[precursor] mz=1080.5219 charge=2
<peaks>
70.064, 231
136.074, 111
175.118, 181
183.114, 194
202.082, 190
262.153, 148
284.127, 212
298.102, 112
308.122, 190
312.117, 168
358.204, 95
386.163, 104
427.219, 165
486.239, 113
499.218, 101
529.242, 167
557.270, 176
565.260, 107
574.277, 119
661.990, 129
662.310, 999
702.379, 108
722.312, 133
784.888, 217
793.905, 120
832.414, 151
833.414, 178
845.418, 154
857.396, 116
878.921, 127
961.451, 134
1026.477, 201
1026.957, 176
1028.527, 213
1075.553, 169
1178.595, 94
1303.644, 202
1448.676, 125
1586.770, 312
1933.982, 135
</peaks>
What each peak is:
- 175.118: y1
- 262.153: y2
- 565.260: y5
- 662.310: y6
- 832.414: y8
- 961.451: y9
- 1303.644: y12
- 1586.770: y15
- 574.277: b6
- 857.396: b9
- 784.888: y15-H2O++
- 878.921: y17-H2O++
- 202.082: int. NS
- 70.064: imm. P
Top hit: ASLNSTPGQ(+0.98)TQIEGIPSSESR - probable, 85%; else another sequence or form - unlikely, 15%
Modified residues: deamidation on Q9; Share of listed intensity explained: 46%; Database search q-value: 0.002; Measured neutral mass: 2159.029 Da; Order taken from the database: A1-T6, P7-Q9, T10-I12, G14-I15, S17-E19

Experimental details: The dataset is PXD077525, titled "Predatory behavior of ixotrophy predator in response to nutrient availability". Organism: Saprospira sp. CCB-QB6. The study examines how the marine filamentous predatory bacterium Saprospira sp. CCB-QB6, which preys on Vibrio parahaemolyticus, adapts its secreted proteins to nutrient availability. Secretomes from axenic cultures grown under low-nutrient conditions (where predation occurs) and high-nutrient conditions (where it does not) were compared by shotgun proteomics, with three replicates each. Experimental condition: strain: CCB-QB6; material: culture supernatant (secreted proteins); medium: low-nutrient; time: 9 h. The protein sample was treated with trypsin for digestion. Note that the data were acquired on 6550 iFunnel Q-TOF LC/MS with CID fragmentation.